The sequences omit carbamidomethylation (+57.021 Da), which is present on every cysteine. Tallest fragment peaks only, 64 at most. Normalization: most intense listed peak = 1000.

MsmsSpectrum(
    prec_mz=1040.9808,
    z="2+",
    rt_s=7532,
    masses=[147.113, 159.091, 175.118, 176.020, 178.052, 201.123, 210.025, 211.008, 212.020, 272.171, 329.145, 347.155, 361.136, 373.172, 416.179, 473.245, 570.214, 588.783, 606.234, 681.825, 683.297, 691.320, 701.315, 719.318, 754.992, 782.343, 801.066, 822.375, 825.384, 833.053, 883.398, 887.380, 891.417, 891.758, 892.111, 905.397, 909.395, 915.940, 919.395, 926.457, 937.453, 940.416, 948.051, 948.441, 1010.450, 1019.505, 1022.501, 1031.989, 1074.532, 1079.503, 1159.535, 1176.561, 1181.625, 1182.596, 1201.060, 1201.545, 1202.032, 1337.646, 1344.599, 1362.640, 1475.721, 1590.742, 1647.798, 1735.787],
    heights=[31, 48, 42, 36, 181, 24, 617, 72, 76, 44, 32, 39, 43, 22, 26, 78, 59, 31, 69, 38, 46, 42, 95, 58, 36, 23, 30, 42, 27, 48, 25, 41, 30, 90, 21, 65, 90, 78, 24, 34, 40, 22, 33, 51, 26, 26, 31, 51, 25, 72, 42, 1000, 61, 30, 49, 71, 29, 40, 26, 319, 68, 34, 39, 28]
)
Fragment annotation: y1 175.12, y2 272.17, y4 473.25, y7 822.38, y8 909.40, y10 1079.50, y11 1176.56, y11^2 588.78, y12 1362.64, y12^2 681.83, y13 1475.72, y14 1590.74, b4 347.16, b7 606.23, b8 719.32, b9 905.40, y11-17 1159.54, b4-18 329.15, b5-18 416.18, b8-18 701.32, b9-18 887.38, a8 691.32, LS internal 201.12, TSGD internal 361.14, SGDI internal 373.17, imm. W 159.09
Assignment: SSATSGDIWPGLSAYDNSPR (confidence 0.99)
Theoretical neutral mass: 2079.9498 Da; Error: -1.3 ppm; Source protein: Bcl-2-associated transcription factor 1 (BCLAF1, Q9NYF8); Position in protein: 205-224; Protein's organism: Homo sapiens; Order not fixed by the main ion series: S1-T4, S5-G6, G11-L12, A14-D16, N17-S18

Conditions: Species in the dataset: Homo sapiens and Mus musculus. Protein digestion was performed with trypsin. Spectra were acquired on Q Exactive.